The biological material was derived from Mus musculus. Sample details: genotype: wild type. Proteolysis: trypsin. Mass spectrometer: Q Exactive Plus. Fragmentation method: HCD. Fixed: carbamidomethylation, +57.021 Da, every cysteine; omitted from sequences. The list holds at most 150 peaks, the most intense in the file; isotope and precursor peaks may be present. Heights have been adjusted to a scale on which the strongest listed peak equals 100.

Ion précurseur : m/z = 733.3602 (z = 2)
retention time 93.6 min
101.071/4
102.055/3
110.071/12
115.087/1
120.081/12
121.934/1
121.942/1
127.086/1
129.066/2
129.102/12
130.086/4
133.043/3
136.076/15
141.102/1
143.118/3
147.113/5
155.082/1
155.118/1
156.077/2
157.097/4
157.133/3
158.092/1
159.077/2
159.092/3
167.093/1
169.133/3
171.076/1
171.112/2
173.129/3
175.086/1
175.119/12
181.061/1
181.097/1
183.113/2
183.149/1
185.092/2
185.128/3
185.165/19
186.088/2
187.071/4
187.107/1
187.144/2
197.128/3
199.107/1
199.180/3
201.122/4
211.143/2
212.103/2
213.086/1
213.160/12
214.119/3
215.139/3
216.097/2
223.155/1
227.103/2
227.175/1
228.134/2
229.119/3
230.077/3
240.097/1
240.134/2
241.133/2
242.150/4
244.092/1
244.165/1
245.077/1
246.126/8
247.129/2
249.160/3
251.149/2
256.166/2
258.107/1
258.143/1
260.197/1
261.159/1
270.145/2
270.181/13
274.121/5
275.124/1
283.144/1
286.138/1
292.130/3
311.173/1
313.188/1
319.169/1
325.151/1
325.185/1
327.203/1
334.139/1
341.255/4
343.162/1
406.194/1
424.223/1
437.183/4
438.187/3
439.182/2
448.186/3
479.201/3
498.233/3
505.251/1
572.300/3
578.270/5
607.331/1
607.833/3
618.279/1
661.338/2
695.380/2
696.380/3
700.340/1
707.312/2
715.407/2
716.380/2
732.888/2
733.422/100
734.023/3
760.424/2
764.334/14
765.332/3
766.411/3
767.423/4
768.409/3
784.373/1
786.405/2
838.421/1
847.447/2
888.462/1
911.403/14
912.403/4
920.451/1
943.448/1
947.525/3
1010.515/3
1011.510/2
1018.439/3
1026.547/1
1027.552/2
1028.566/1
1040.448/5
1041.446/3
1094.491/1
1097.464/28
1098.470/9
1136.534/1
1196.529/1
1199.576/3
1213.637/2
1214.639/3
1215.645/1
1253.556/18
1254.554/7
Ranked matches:
1. VIGVGEFGEVCSGR [0.99]
Modifications: only the fixed ones | Chemical formula: C62H100N18O21S | Calculated monoisotopic mass: 1464.7031 Da | Mass error: +1.9 ppm | Bond coverage: 11 of 13 | Source protein: Ephrin type-A receptor 4 (Epha4, Q03137) | Protein positions: 626-639 | Taxon: Mus musculus
Fragment annotation: 175.12 y1, 319.17 y3, 479.20 y4, 578.27 y5, 707.31 y6, 764.33 y7, 911.40 y8, 1040.45 y9, 1097.46 y10, 1196.53 y11, 1253.56 y12, 213.16 b2, 270.18 b3, 158.09 y1-NH3, 618.28 y12-H2O^2+, 185.17 a2, 214.12 internal-GVG, 286.14 internal-VGE, 327.20 internal-IGVG, 334.14 internal-GEF, 343.16 internal-GVGE, 102.06 imm(E), 120.08 imm(F), 133.04 imm(C(cam)), 765.33 y7 isotope, 912.40 y8 isotope, 1041.45 y9 isotope, 1098.47 y10 isotope, 1254.55 y12 isotope